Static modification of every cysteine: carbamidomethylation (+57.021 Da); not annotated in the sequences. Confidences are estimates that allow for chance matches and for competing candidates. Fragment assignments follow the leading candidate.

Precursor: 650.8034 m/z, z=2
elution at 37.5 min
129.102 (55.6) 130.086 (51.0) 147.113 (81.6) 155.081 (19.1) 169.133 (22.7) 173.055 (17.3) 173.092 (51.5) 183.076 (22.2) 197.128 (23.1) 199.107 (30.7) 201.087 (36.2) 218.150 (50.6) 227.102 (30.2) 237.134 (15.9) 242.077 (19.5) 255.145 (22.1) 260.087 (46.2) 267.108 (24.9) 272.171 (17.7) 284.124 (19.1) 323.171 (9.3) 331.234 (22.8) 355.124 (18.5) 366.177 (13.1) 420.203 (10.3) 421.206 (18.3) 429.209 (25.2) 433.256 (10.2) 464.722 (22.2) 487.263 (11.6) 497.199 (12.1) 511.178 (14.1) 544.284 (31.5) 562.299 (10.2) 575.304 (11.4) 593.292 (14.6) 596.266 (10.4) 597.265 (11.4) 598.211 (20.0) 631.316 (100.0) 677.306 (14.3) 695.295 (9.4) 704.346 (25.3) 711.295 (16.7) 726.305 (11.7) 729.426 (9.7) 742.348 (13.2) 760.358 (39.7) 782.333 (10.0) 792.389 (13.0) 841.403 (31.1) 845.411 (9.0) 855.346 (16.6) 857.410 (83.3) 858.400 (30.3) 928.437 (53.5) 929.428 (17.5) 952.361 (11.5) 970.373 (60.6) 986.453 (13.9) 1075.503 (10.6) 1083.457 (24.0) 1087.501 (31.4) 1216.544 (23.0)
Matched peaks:
  147.113 y1
  218.150 y2
  331.234 y3
  575.304 y5
  704.346 y6
  841.403 y7
  421.206 y7²⁺
  928.437 y8
  464.722 y8²⁺
  593.292 y11²⁺
  173.055 b2
  260.087 b3
  597.265 b6
  726.305 b7
  855.346 b8
  970.373 b9
  1083.457 b10
  129.102 y1-H2O
  130.086 y1-NH3
  242.077 b3-H2O
  952.361 b9-H2O
  511.178 internal HEED
Best match: DGSLSHEEDLAK
P(correct): 99%
PTMs: none | Chemical formula: C53H85N15O23 | Mass error: -1.6 ppm | Bonds covered: 11 of 11 | Organism: Homo sapiens | Residues the ladder does not order: none

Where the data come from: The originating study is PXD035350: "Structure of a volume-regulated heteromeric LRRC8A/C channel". The study covers Homo sapiens and Mus musculus. Affinity-purified LRRC8A/C volume-regulated anion channel complexes from HEK293 cells (endogenous or overexpressed) were analysed by targeted mass spectrometry. Heavy-labelled reference peptides were used to determine the absolute ratio of LRRC8A to LRRC8C subunits. Enzyme: trypsin. The mass spectrometer used for acquisition was Orbitrap Exploris 480.